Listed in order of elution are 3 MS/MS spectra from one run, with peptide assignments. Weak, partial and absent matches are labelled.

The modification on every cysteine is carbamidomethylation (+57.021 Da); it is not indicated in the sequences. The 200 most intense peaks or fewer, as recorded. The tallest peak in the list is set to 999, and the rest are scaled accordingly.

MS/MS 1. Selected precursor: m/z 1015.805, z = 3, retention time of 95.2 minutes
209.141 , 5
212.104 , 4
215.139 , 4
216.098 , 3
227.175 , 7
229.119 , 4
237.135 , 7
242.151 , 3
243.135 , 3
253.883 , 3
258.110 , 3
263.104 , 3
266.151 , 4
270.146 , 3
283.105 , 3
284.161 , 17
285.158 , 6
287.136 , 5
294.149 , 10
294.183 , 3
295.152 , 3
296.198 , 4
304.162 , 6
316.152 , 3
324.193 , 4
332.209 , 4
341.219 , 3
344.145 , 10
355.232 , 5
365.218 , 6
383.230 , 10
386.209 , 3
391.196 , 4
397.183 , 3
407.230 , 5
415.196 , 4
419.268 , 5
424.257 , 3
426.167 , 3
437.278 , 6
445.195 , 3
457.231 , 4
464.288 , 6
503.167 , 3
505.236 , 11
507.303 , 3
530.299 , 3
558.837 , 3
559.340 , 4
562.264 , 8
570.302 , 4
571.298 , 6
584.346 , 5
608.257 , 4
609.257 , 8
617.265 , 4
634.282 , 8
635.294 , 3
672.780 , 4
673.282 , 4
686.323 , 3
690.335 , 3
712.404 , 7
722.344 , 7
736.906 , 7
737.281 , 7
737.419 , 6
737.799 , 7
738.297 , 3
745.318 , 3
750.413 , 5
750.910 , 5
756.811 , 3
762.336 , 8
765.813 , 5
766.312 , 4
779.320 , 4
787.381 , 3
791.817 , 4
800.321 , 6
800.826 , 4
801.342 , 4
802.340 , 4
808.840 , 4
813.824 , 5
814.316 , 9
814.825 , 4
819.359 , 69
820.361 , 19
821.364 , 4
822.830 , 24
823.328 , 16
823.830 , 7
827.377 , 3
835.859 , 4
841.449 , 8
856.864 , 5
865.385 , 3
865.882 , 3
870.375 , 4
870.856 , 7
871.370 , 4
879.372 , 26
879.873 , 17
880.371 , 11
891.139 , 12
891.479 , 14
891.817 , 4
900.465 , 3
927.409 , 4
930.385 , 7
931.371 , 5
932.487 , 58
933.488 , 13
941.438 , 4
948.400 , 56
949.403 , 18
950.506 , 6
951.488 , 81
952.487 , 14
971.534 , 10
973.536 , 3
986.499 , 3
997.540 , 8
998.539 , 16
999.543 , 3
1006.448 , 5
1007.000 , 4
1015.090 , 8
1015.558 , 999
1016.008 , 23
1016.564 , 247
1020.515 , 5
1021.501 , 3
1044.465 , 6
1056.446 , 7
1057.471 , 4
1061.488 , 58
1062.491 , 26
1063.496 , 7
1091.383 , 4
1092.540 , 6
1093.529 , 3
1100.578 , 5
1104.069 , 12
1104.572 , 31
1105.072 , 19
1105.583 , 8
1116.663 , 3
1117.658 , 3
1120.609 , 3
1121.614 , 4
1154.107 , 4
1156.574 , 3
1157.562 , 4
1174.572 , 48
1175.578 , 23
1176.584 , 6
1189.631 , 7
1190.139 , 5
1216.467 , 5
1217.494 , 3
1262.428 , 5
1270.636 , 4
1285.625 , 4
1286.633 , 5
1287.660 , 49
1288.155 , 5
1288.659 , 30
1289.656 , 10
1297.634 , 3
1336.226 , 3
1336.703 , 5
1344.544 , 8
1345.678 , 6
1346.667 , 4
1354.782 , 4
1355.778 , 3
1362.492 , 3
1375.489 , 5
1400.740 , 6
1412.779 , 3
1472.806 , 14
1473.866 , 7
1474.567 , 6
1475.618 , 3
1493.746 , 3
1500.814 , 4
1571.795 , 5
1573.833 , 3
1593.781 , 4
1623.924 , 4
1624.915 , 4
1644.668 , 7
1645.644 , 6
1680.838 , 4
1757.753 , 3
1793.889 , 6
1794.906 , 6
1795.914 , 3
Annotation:
ion	m/z
y7	819.359
y9	1061.488
y8	948.400
y11	1287.660
y10	1174.572
y11 iso1	1288.659
y9 iso1	1062.491
b15²⁺	879.372
b14²⁺	822.830
y10 iso1	1175.578
y7 iso1	820.361
y8 iso1	949.403
b15²⁺ iso1	879.873
b3	284.161
b14²⁺ iso1	823.328
y4	505.236
b15²⁺ iso2	880.371
y11 iso2	1289.656
b4	383.230
b14-NH3²⁺	814.316
y5	634.282
y6	762.336
b11	1344.544
b9	1056.446
b14	1644.668
y8-H2O	930.385
int. IL	227.175
y9 iso2	1063.496
b15-NH3²⁺	870.856
b14²⁺ iso2	823.830
y10 iso2	1176.584
b4-H2O	365.218
int. GNI	285.158
y12	1400.740
y2	304.162
y9-NH3	1044.465
b13²⁺	765.813
y8-NH3	931.371
b14-H2O²⁺	813.824
a4	355.232
y2-NH3	287.136
y14	1571.795
y3	391.196
y7-NH3	802.340
b8	941.438
b14-NH3²⁺ iso1	814.825
y7-H2O	801.342
y10-NH3	1157.562
b15-H2O²⁺	870.375
y7 iso2	821.364
b11²⁺ iso1	673.282
b13²⁺ iso1	766.312
b3-H2O	266.151
y11-NH3	1270.636
b16-NH3²⁺	927.409
b11²⁺	672.780
int. LE-CO	215.139
int. PVV	296.198
b7	827.377
b6	690.335
y6-NH3	745.318
int. QE	258.110
int. NIL	341.219
int. LE	243.135
y10-H2O	1156.574
b5	530.299
b15	1757.753
b13-H2O²⁺	756.811
Ranking:
#1 SPVVFCHNDCQEGNILLLEGQENSER selected as M+1 (99%)
Backbone bonds with an ion: 21 of 25

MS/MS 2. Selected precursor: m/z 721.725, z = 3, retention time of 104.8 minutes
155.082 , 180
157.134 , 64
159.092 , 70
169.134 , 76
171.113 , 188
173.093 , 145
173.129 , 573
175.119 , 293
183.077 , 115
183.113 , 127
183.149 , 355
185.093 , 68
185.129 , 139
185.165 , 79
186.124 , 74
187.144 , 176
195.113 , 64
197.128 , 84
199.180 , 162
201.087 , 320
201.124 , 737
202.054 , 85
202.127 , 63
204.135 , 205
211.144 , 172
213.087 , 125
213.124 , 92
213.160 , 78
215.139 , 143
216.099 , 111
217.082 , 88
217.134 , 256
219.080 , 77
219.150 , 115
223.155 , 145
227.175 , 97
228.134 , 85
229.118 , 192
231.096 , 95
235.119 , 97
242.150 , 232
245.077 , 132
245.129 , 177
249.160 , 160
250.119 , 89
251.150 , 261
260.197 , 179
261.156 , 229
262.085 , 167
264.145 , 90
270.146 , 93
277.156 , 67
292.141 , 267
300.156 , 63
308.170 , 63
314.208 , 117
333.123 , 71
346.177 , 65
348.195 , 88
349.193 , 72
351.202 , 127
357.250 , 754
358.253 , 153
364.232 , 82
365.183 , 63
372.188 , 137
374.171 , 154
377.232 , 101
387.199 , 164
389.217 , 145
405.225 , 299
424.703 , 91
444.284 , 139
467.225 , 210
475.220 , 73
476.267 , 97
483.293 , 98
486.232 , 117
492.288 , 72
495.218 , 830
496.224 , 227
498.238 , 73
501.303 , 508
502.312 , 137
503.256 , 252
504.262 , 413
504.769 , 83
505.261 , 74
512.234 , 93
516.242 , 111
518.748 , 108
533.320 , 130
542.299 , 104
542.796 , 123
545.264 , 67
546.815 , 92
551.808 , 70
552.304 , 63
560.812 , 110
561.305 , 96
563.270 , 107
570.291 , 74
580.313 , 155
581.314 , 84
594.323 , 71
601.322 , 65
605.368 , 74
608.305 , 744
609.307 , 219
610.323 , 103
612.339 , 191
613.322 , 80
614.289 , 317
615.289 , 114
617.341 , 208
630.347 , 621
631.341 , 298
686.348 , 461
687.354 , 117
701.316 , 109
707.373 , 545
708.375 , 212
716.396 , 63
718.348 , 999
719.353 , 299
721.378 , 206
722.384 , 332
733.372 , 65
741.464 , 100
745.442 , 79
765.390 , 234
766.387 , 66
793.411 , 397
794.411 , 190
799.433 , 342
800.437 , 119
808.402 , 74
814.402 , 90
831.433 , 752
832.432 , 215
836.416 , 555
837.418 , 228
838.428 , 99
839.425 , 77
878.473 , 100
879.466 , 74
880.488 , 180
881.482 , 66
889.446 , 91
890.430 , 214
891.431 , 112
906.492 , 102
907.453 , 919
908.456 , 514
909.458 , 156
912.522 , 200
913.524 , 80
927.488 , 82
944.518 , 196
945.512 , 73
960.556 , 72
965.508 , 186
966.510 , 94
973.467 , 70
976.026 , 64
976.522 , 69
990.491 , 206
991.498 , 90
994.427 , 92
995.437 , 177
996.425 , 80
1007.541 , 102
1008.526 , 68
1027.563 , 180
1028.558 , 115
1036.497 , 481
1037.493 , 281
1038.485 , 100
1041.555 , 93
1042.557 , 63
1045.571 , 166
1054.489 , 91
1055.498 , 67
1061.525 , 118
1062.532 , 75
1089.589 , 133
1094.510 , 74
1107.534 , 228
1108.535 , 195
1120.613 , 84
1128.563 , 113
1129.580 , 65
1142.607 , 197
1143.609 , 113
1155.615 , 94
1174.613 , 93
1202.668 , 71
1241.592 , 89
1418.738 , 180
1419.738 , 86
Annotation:
ion	m/z
y7	718.348
y8	831.433
b5	504.262
y6-NH3	614.289
y7 iso1	719.353
int. LPGH	405.225
int. PGH	292.141
y5	503.256
y14-NH3²⁺	765.390
y3	261.156
y8 iso1	832.432
b6	617.341
y2	204.135
y9	944.518
y10-H2O	1027.563
y13	1418.738
y10	1045.571
int. PFE	374.171
y4	389.217
a2	185.129
y4-NH3	372.188
int. PGHLK	533.320
int. LLS	314.208
y5-NH3	486.232
y10-H2O iso1	1028.558
y6-NH3 iso1	615.289
y7-NH3	701.316
b11²⁺	610.323
y11	1174.613
b2	213.124
y8-NH3	814.402
y13 iso1	1419.738
y17²⁺	927.488
b7	745.442
y2-H2O	186.124
b16-NH3²⁺	879.466
b5 iso1	505.261
int. PFET	475.220
b4-H2O	349.193
y18²⁺ iso1	976.522
b11-H2O²⁺	601.322
y18²⁺	976.026
y4²⁺	195.113
int. GHL	308.170
Ranking:
#1 [+27.9949]-ALPGHLKPFETLLSQNQGGK (50%)

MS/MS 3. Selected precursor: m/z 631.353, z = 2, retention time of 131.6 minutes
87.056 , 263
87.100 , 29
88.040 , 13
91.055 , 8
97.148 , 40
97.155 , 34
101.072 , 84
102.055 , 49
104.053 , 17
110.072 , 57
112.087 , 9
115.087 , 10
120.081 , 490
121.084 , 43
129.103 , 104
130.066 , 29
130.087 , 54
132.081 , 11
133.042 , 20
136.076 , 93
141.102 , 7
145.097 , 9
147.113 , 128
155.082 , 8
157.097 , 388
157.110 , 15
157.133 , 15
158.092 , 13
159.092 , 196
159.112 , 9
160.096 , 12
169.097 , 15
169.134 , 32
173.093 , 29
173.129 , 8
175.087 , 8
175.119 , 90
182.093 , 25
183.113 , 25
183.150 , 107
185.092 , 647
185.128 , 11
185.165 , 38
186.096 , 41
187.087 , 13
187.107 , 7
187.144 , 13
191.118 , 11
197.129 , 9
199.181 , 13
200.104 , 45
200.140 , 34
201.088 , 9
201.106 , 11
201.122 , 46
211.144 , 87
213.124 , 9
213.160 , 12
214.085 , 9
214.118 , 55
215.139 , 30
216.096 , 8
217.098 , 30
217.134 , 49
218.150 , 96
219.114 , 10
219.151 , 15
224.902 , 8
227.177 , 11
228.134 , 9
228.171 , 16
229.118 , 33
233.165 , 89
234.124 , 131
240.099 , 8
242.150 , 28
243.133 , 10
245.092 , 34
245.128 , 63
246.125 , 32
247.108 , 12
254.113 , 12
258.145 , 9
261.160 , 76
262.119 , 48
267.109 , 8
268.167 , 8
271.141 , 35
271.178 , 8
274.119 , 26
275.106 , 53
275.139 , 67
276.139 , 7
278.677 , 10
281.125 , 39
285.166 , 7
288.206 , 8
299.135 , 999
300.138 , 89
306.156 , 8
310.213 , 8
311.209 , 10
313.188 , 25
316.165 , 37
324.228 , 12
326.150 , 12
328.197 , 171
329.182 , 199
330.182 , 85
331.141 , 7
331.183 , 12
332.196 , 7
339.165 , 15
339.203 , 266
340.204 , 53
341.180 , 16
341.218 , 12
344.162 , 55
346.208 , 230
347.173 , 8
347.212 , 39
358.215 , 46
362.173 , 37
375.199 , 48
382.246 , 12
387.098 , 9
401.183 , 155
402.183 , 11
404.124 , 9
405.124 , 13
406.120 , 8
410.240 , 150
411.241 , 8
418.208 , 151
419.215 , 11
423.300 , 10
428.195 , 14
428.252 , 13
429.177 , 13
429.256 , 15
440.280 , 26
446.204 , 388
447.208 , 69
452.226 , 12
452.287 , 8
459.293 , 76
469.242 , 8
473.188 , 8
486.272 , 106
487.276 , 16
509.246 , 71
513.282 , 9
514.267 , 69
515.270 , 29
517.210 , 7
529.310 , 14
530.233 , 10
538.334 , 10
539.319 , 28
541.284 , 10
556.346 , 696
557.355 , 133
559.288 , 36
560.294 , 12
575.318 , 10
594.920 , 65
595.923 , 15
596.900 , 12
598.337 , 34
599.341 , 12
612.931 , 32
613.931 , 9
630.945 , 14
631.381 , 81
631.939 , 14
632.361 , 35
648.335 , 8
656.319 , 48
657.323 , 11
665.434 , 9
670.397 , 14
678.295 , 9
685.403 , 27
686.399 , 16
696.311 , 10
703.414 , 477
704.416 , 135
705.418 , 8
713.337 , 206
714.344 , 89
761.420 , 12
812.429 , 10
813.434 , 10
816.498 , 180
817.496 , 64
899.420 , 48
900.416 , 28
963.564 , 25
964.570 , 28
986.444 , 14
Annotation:
ion	m/z
b3	299.135
y5	556.346
b2	185.092
immonium F	120.081
y6	703.414
a2	157.097
b4	446.204
int. PIQ	339.203
immonium N	87.056
y3	346.208
y3-NH3	329.182
y7	816.498
y3-H2O	328.197
a4	418.208
int. PIQA	410.240
y6 iso1	704.416
y5 iso1	557.355
int. NF-CO	234.124
y1	147.113
int. PI-CO	183.150
int. FPIQ	486.272
y1-H2O	129.103
y2	218.150
int. FL-CO	233.165
b3 iso1	300.138
int. PI	211.144
y3-NH3 iso1	330.182
immonium Q	101.072
int. FL	261.160
y4	459.293
b4 iso1	447.208
y7 iso1	817.496
int. FP	245.128
int. VN	214.118
y1-NH3	130.087
int. PIQ iso1	340.204
int. FP-CO	217.134
int. NF	262.119
int. LFP	358.215
y2-NH3	201.122
int. QA	200.104
immonium F iso1	121.084
b2 iso1	186.096
y3 iso1	347.212
b3-H2O	281.125
b5	559.288
a3	271.141
y2-H2O	200.140
int. IQ	242.150
y8 iso1	964.570
y8	963.564
int. IQA	313.188
int. FPIQ iso1	487.276
y2 iso1	219.151
b4-H2O	428.195
b4-NH3	429.177
b5 iso1	560.294
y3-NH3 iso2	331.183
int. QA iso1	201.106
a4 iso1	419.215
y5²⁺	278.677
y6 iso2	705.418
int. PIQA iso1	411.241
Ranking:
#1 [+27.9949]-GVNFLFPIQAK (85%)
Backbone bonds with an ion: 9 of 10

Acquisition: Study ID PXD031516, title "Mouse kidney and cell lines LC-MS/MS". Sample from Mus musculus. The study characterises ZNG1 (a COG0523 GTPase) as a zinc metallochaperone that activates the zinc metalloprotease METAP1 and regulates cellular zinc homeostasis. Mouse tissues from wild-type and Zng1 knockout mice, some fed a low-zinc diet, were analysed by shotgun and targeted or data-independent proteomics. Only a single wild-type run is deposited here. Tissue lysed, protein reduced/alkylated, digested (Trypsin/Lys-C on S-traps or LysN in urea), MCX/C18 cleanup; nanoLC C18 on Q Exactive Plus (top10 DDA) or EvoSep One with Orbitrap Fusion (DIA, 16 m/z windows). Sample conditions: genotype: wild type. Protease used: trypsin. Fragmentation | HCD.